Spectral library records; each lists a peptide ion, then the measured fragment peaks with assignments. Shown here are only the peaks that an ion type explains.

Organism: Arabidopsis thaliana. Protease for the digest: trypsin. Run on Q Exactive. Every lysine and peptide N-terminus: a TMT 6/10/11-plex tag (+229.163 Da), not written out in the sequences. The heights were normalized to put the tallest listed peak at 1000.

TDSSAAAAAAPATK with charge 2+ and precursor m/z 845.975
- 230.170 1000 (tag ion)
- 331.218 76 (b1)
- 376.276 341 (y1)
- 446.245 162 (b2)
- 477.324 429 (y2)
- 620.309 86 (b4)
- 645.414 276 (y4)
- 691.348 126 (b5)
- 716.449 74 (y5)
- 762.384 129 (b6)
- 833.421 136 (b7)
- 904.461 148 (b8)
- 975.493 195 (b9)
- 1046.530 75 (b10)
Match confidence: 99%

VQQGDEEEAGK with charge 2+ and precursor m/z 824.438
- 230.170 1000 (tag ion)
- 301.244 188 (a1)
- 329.239 214 (b1)
- 376.275 159 (y1)
- 429.302 57 (a2)
- 433.298 158 (y2)
- 457.296 159 (b2)
- 504.333 137 (y3)
- 557.362 51 (a3)
- 585.355 102 (b3)
- 633.375 120 (y4)
- 757.404 122 (b5)
- 762.421 30 (y5)
- 886.450 56 (b6)
- 891.460 90 (y6)
- 1015.494 51 (b7)
- 1063.512 60 (y8)
- 1116.538 23 (a8)
- 1144.526 61 (b8)
- 1191.574 26 (y9)
- 1215.570 25 (b9)
- 1302.607 25 (y10-NH3)
Match confidence: 99%

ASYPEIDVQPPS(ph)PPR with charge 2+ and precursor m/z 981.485
- 175.119 172 (y1)
- 230.170 1000 (tag ion)
- 255.145 28 (y2-NH3)
- 272.172 67 (y2)
- 273.212 155 (a1)
- 301.207 174 (b1)
- 360.245 134 (a2)
- 369.224 244 (y3)
- 388.239 275 (b2)
- 438.244 32 (y4-H3PO4)
- 455.213 70 (int. PEID)
- 523.309 168 (a3)
- 551.303 203 (b3)
- 632.352 76 (y6-H3PO4)
- 777.403 76 (b5)
- 859.479 78 (y8-H3PO4)
- 1005.514 75 (b7)
Match confidence: 99%

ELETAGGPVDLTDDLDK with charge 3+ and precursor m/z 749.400
- 155.081 96 (int. GP)
- 169.134 348 (int. PV-CO)
- 173.092 18 (int. TA)
- 197.128 113 (int. PV)
- 201.124 114 (int. DL-CO)
- 212.103 62 (int. GGP)
- 215.139 23 (int. LT)
- 229.118 32 (int. DL)
- 230.113 19 (int. TAG)
- 230.170 474 (tag ion)
- 312.155 430 (int. PVD)
- 330.167 29 (int. DLT)
- 331.218 79 (a1)
- 332.109 76 (int. TDD)
- 359.213 260 (b1)
- 369.177 73 (int. GPVD)
- 376.276 676 (y1)
- 444.303 53 (a2)
- 472.298 228 (b2)
- 491.303 535 (y2)
- 573.346 106 (a3)
- 601.340 428 (b3)
- 604.387 230 (y3)
- 674.393 65 (a4)
- 684.377 254 (b4-H2O)
- 701.404 19 (y4-H2O)
- 702.388 455 (b4)
- 719.416 225 (y4)
- 745.429 69 (a5)
- 755.411 94 (b5-H2O)
- 773.425 357 (b5)
- 812.438 18 (b6-H2O)
- 830.446 469 (b6)
- 834.443 201 (y5)
- 859.471 131 (a7)
- 869.461 84 (b7-H2O)
- 887.468 1000 (b7)
- 935.488 244 (y6)
- 1048.573 50 (y7)
- 1083.586 26 (b9)
- 1163.603 68 (y8)
- 1198.613 128 (b10)
Match confidence: 99%